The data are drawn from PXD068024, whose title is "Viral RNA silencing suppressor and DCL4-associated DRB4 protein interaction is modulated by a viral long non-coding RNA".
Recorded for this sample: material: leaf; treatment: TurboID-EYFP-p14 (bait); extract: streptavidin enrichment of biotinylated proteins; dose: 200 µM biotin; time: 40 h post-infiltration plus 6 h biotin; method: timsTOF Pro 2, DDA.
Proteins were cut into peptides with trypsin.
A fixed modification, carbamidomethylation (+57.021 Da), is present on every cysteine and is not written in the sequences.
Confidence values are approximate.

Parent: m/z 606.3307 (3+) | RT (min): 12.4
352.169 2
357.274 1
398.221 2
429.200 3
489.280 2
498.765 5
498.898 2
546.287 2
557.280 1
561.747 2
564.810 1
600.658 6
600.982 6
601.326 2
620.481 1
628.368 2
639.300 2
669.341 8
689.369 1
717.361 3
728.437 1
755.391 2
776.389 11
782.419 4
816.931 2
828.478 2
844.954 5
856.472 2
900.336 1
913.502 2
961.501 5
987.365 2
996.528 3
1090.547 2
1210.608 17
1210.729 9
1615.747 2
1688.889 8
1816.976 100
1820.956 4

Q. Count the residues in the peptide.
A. 17 amino acid residues.

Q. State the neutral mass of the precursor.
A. The calculation (m/z − 1.00728) × 3 returns 1815.970 Da.

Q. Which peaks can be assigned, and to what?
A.
489.28  y4+
689.37  y6+ +AE
776.39  y7+ +S
961.50  y9+ +GK
1090.55  y10+ +E
717.36  y13++ +TLE
1688.89  y16+ +GVV
844.95  y16++
856.47  b8+
913.50  b9+ +G
564.81  b11++ +KS
828.48  a8+
600.66  precursor-NH3+++
1816.98  precursor+
429.20  internal-LEEG

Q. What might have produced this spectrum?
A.
#1 KGVVTLEEGKSAENSLR, probability 0.99